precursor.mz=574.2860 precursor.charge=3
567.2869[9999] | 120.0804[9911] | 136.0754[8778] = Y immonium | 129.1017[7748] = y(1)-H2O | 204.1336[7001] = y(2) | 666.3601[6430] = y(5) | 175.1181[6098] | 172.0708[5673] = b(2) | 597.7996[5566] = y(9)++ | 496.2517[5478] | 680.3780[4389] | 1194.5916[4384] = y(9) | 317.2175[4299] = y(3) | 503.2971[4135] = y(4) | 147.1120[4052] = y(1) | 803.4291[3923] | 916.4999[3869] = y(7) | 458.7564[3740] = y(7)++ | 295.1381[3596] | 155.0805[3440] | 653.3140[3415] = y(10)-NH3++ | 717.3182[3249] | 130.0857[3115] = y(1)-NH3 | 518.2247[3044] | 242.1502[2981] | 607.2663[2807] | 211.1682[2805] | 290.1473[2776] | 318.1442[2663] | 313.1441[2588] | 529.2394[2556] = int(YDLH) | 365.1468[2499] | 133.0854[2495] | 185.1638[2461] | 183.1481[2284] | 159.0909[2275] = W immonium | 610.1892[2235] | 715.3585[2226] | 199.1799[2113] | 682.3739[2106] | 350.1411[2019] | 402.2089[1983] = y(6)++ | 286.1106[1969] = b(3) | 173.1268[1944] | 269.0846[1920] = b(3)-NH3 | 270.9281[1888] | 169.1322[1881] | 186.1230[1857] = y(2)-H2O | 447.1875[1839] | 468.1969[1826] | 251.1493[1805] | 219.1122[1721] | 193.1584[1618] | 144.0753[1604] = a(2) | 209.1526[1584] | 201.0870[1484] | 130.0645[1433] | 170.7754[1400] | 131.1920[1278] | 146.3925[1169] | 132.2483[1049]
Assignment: NGNLQYDLHYWLGK
Conf.: 99%
Next best: none close
Chemical formula: C80H113N21O22
Theoretical neutral mass: 1719.8369 Da
Precursor error: -0.4 ppm
Matched intensity: 43%
Bonds covered: 10 of 13
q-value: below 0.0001
Protein match: Gelsolin (GSN, A0A8I3P0N3)
Order taken from the database: N1-G2, L4-Q5, Y6-D7

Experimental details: The sample derives from Canis lupus familiaris. Experimental condition: strain: MDCK; material: cells; genotype: FLAG-tagged ASK1 stable expression with tetracycline-inducible Scrib shRNA; extract: biotin switch, anti-FLAG immunoprecipitation of ASK1, trypsin digest. Proteolysis: trypsin. Spectra were acquired on Q Exactive.